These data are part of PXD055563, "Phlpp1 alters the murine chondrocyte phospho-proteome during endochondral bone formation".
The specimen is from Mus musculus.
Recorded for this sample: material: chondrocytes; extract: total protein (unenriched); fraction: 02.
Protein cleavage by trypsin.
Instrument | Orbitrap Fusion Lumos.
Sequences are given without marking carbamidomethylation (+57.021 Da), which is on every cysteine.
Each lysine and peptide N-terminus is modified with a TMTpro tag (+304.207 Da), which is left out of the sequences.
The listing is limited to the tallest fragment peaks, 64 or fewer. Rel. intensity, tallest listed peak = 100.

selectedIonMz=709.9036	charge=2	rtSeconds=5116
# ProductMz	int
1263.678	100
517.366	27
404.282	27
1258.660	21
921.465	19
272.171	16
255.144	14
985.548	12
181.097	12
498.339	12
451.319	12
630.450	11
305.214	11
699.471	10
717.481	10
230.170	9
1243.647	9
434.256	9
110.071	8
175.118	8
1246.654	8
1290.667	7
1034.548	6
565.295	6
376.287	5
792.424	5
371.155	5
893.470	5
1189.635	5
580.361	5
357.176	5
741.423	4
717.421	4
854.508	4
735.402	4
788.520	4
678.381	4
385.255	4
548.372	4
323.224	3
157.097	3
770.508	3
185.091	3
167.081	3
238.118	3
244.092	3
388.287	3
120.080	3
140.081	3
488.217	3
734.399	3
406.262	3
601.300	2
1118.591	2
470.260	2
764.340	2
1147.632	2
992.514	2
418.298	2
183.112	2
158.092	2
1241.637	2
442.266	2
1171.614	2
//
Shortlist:
1. EMLGGEIIPR [0.99]
Modifications: only the fixed ones
Chemical formula: C56[13C]7H108N14[15N]2O18S
Monoisotopic mass: 1417.7924 Da
Error: +0.2 ppm
Matched intensity: 31%
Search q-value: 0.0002
From protein: DNA damage-binding protein 1 (Ddb1, Q3U1J4)
Taxon: Mus musculus
Measured neutral mass: 1417.793 Da
Stretches of unproven order: none
Peak labels: {"158.092": "y1-NH3+", "175.118": "y1+", "244.092": "internal GGE", "255.144": "y2-NH3+", "272.171": "y2+", "305.214": "intact tag", "357.176": "internal LGGE", "385.255": "y3+", "406.262": "a1+", "434.256": "b1+", "498.339": "y4+", "565.295": "b2+", "678.381": "b3+", "735.402": "b4+", "741.423": "y7+", "792.424": "b5+", "854.508": "y8+", "893.470": "a6+", "921.465": "b6+", "985.548": "y9+", "1034.548": "b7+", "1147.632": "b8+"}